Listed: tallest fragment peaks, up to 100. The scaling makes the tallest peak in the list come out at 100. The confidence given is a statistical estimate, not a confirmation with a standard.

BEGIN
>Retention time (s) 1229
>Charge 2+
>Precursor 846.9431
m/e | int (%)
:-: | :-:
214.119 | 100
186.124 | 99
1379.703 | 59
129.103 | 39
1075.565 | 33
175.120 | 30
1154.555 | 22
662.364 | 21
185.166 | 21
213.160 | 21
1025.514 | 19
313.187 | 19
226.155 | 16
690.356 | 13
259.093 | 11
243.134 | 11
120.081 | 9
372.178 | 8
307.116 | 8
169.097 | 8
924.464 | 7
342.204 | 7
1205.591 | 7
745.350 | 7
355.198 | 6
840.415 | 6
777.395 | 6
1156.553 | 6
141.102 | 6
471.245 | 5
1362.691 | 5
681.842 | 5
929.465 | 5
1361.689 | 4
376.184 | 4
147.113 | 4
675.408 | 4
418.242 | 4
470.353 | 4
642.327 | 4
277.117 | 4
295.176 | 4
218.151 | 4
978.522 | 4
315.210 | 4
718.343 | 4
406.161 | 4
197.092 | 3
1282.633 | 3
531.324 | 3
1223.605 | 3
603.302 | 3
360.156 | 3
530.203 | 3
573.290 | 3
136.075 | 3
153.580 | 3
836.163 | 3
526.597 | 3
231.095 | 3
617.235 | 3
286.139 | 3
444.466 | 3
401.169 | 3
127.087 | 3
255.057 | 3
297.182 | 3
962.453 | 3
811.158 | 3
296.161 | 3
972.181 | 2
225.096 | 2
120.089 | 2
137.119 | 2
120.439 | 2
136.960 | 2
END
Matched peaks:
129.10 → y1-H2O
1075.57 → y10
185.17 → a2
213.16 → b2
120.08 → imm(F)
342.20 → b3
471.25 → b4
147.11 → y1
675.41 → y6
218.15 → y2
978.52 → y9
603.30 → y11-NH3(2+)
What it could be:
1. VLEEFPTSDESKLAK [0.90]
Modified residues: none | Matched intensity: 20% | Cleavages seen: 8 of 14 | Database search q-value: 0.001 | Protein: Putative Tol-Pal system protein YbgF (NITMOv2_3693, A0A0K2GGJ8) | Species: Nitrospira moscoviensis | Order not fixed by the main ion series: V1-L2, T7-D9, E10-L13
Probably mixed in: NVVPKETFDMIKDR/2 at m/z 846.44, with y1 175.12, b2 214.12, b3 313.19, y3 418.24, y4 531.32, y5 662.36, y6 777.40, y7 924.46, y8 1025.51, y9 1154.56, y11 1379.70

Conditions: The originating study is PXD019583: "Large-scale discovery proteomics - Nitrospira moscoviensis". The sample originates from Nitrospira moscoviensis. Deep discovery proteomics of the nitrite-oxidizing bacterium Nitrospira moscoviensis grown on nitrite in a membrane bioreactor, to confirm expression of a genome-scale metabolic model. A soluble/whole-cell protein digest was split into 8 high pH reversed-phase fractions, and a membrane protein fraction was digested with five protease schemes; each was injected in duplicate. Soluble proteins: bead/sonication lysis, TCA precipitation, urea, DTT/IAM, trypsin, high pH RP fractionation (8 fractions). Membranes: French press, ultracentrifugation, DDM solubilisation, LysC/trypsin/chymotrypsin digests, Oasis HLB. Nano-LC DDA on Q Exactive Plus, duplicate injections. Conditions of this sample: strain: M-1; genome: NZ_CP011801.1; material: cells; medium: NOB mineral salts medium with nitrite; setting: membrane bioreactor, steady state; extract: membrane protein fraction (DDM solubilised). Protein digestion was performed with trypsin.